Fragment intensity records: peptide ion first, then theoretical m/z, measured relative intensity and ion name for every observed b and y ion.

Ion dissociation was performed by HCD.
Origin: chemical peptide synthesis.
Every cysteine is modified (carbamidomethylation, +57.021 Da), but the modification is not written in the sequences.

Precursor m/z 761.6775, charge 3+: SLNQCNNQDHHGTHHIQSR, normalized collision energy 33
201.123(196) b_2
390.210(134) y_3
468.244(222) y_8(2+)
536.773(198) y_9(2+)
605.303(536) y_10(2+)
640.353(189) y_5
840.889(513) y_14(2+)
920.904(999) y_15(2+)
935.481(231) y_8
984.933(209) y_16(2+)
1041.955(602) y_17(2+)
1209.598(150) y_10

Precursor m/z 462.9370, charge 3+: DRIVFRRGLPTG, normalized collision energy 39
177.087(172) y_2
272.135(299) b_2
274.140(942) y_3
385.219(303) b_3
394.232(95) b_6(2+)
452.262(133) y_8(2+)
472.283(100) b_7(2+)
484.288(342) b_4
500.794(130) b_8(2+)
501.796(319) y_9(2+)
558.338(999) y_10(2+)
600.346(109) y_6
631.356(112) b_5

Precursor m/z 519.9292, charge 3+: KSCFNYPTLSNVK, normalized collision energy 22
147.113(23) y_1
246.181(6) y_2
262.120(10) b_4(2+)
280.674(17) y_5(2+)
319.142(131) b_5(2+)
360.224(12) y_3
376.165(28) b_3
379.724(999) y_7(2+)
400.673(160) b_6(2+)
447.256(144) y_4
449.200(18) b_7(2+)
461.256(85) y_8(2+)
499.724(42) b_8(2+)
523.233(44) b_4
560.340(207) y_5
591.811(5) y_10(2+)
637.276(695) b_5
661.388(325) y_6
706.337(34) b_12(2+)
715.343(11) y_12(2+)
758.441(849) y_7
800.340(522) b_6
921.504(20) y_8
998.440(20) b_8

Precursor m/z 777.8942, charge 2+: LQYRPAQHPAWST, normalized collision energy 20
242.150(50) b_2
393.177(77) y_3
546.291(44) b_9(2+)
561.267(687) y_5
581.809(504) b_10(2+)
657.323(68) y_11(2+)
674.849(999) b_11(2+)
698.326(125) y_6
718.365(679) b_12(2+)
729.404(35) b_6
857.463(227) b_7
994.522(707) b_8
1162.612(80) b_10

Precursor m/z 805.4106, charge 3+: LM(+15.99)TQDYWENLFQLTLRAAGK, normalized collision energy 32
147.113(165) y_1
204.134(326) y_2
261.127(970) b_2
275.171(149) y_3
362.174(159) b_3
479.296(115) y_9(2+)
502.310(202) y_5
552.830(215) y_10(2+)
605.260(110) b_5
615.394(189) y_6
666.393(200) y_12(2+)
716.441(646) y_7
730.915(231) y_13(2+)
823.954(291) y_14(2+)
829.525(801) y_8
905.486(290) y_15(2+)
957.584(879) y_9
962.999(565) y_16(2+)
1027.029(227) y_17(2+)
1077.553(999) y_18(2+)
1104.652(653) y_10
1151.070(149) y_19(2+)
1217.736(219) y_11
1331.779(258) y_12
1460.822(241) y_13

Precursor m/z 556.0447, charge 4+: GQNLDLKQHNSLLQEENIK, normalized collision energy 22
147.113(67) y_1
186.087(217) b_2
260.197(26) y_2
300.130(44) b_3
316.666(44) y_5(2+)
374.240(46) y_3
380.695(290) y_6(2+)
385.214(23) b_7(2+)
412.542(83) b_11(3+)
413.214(45) b_4
437.237(106) y_7(2+)
450.237(121) b_12(3+)
487.932(113) b_13(3+)
503.282(243) y_4
517.773(15) b_9(2+)
528.241(121) b_5
530.618(245) b_14(3+)
565.313(129) y_14(3+)
573.632(36) b_15(3+)
603.655(29) y_15(3+)
618.310(141) b_11(2+)
632.325(805) y_5
641.350(66) y_16(3+)
674.852(999) b_12(2+)
679.364(523) y_17(3+)
692.355(22) b_18(3+)
731.394(689) b_13(2+)
760.384(503) y_6
795.423(81) b_14(2+)
873.468(69) y_7